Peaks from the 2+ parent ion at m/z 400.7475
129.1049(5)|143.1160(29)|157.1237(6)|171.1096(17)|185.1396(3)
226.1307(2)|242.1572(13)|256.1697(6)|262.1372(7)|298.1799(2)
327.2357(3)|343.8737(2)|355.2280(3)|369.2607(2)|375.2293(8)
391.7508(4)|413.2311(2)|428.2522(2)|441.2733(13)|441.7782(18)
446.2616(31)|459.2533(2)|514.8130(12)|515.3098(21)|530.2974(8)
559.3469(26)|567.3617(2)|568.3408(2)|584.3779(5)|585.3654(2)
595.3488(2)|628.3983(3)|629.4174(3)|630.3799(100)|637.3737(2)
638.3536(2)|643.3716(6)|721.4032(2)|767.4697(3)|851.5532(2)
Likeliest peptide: GLAIALDK
Confidence: 99%
Bonds covered: 5 of 7
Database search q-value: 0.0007
Protein: Glutathione hydrolase 1 proenzyme (Ggt1, Q60928)
Species: Mus musculus
Observed mass: 799.480 Da
Order taken from the database: G1-L2, D7-K8
Assignments:
  262.1372 y2
  375.2293 y3
  446.2616 y4
  559.3469 y5
  630.3799 y6
  171.1096 b2
  355.2280 b4
  428.2522 y4-H2O
  143.1160 a2
  327.2357 a4

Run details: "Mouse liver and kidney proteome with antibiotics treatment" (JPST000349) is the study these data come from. organism=Mus musculus. Digested with trypsin. Acquisition was done on TripleTOF 5600.